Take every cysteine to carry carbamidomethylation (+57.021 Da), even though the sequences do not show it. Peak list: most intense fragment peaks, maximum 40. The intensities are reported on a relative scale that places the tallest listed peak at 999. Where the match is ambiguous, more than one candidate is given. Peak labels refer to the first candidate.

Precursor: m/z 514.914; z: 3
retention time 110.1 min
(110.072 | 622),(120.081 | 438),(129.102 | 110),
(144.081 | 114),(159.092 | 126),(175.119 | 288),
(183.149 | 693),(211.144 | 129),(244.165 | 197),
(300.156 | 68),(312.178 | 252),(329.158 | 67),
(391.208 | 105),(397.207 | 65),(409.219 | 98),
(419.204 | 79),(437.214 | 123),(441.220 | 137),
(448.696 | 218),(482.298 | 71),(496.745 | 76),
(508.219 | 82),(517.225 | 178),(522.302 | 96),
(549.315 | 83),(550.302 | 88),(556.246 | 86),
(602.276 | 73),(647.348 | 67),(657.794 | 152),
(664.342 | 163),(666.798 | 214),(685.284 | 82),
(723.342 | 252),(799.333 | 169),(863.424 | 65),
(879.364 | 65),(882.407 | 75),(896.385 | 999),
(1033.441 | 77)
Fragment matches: imm H = 110.072; y1 = 175.119; a2 = 183.149; b2 = 211.144; int(IEG) = 300.156; y2 = 312.178; b4 = 397.207; int(EGLH) = 437.214; y3 = 441.220; y7++ = 448.696; y8-H2O++ = 508.219; y8++ = 517.225; y4 = 556.246; y10++ = 602.276; b6 = 647.348; y11-H2O++ = 657.794; y11++ = 666.798; y5 = 685.284; y12++ = 723.342; y6 = 799.333; y7-NH3 = 879.364; y7 = 896.385; y8 = 1033.441
ID: PIEGLHPNEDEHR
Confidence: 99%
Modified residues: none; Share of listed intensity explained: 71%; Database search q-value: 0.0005; From protein: Platelet glycoprotein 4 (Cd36, Q08857)

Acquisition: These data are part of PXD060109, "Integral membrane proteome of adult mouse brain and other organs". This sample is of Mus musculus origin. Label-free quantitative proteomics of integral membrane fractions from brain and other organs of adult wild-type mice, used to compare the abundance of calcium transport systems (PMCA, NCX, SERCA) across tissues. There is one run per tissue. Experimental condition: genotype: wild type; material: heart; extract: integral membrane fraction (carbonate-extracted); time: adult. The protease here was trypsin.